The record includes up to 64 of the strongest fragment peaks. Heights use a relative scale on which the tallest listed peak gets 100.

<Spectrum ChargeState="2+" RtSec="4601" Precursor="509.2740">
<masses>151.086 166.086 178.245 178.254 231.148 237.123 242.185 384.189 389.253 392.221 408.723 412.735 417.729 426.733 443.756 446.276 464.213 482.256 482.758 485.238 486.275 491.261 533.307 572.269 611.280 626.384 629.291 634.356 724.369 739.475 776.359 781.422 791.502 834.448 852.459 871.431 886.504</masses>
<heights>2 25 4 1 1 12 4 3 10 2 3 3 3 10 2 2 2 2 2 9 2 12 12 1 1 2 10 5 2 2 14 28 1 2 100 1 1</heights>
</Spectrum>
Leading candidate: KLFGSTFAF
Estimated confidence: almost certain, 99%
Alternatives: none in contention
Modified residues: none
Formula: C51H72N10O12
Precursor mass error: +0.3 ppm
Matched intensity: 84%
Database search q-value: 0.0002
Protein's organism: Homo sapiens
Stretches of unproven order: K1-L2
Matched peaks:
166.086 y1
237.123 y2
242.185 b2
384.189 y3
389.253 b3
417.729 b8-H2O^2
426.733 b8^2
446.276 b4
485.238 y4
533.307 b5
572.269 y5
611.280 y6-H2O
629.291 y6
634.356 b6
776.359 y7
781.422 b7
834.448 b8-H2O
852.459 b8
871.431 y8-H2O

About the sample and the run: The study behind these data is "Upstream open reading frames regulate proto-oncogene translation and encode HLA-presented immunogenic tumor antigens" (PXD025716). Organism(s): Homo sapiens. Conditions of this sample: material: CD34-enriched hematopoietic progenitor cells from mobilized blood; clinical group: benign (no hematological malignancy); extract: HLA class I peptides (W6/32 immunoaffinity); method: nano-LC-MS/MS, Orbitrap Fusion Lumos, CID, positive. Prep note: protease digestion skipped. Fragmentation method: CID.